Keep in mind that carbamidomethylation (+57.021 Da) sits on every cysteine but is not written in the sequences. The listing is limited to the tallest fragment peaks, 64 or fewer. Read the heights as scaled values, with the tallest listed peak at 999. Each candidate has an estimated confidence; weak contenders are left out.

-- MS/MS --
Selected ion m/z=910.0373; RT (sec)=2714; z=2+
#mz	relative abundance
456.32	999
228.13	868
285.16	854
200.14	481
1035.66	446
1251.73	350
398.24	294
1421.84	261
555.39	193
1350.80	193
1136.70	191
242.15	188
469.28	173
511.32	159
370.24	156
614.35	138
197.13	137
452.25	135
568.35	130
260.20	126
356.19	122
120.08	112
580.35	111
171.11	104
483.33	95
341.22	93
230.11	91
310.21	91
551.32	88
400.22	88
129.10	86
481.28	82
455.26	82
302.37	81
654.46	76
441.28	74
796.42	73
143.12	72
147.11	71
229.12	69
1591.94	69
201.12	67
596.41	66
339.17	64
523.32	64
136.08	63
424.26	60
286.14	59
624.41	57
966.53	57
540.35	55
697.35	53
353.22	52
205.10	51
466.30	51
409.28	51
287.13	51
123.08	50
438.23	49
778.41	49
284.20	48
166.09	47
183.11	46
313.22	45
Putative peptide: NIGIAVDTPNGLVVPVIK [0.99]
Modifications: none
Chemical formula: C83H143N21O24
Theoretical neutral mass: 1818.0615 Da
Cleavages seen: 12 of 17
Protein: Acetyltransferase component of pyruvate dehydrogenase complex (aceF, A0AAN5R593)
Position in protein: 409-426
Taxon: Legionella pneumophila
Measured neutral mass: 1818.060 Da
Peptide ends: one end was not made by the enzyme
What each peak is: 147.11 = y1, 260.20 = y2, 456.32 = y4, 555.39 = y5, 654.46 = y6, 1035.66 = y10, 1136.70 = y11, 1251.73 = y12, 1350.80 = y13, 1421.84 = y14, 1591.94 = y16, 228.13 = b2, 285.16 = b3, 398.24 = b4, 469.28 = b5, 568.35 = b6, 129.10 = y1-H2O, 452.25 = b5-NH3, 551.32 = b6-NH3, 200.14 = a2, 370.24 = a4, 441.28 = a5, 540.35 = a6, 143.12 = int IG-CO, 171.11 = int IG, 197.13 = int VP, 242.15 = int GIA, 284.20 = int IGI, 286.14 = int AVD, 310.21 = int PVI, 341.22 = int GIAV, 409.28 = int LVVP, 481.28 = int PNGLV, 580.35 = int PNGLVV

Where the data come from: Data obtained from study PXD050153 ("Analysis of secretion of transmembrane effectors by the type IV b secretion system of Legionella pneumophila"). Organism: Legionella pneumophila. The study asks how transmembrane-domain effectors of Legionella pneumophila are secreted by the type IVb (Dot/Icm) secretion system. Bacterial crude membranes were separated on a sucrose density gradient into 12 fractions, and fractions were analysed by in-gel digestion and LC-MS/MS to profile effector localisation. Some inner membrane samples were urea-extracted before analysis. Peptides were produced with trypsin as the protease. The spectra come from Q Exactive, and fragmentation was by HCD.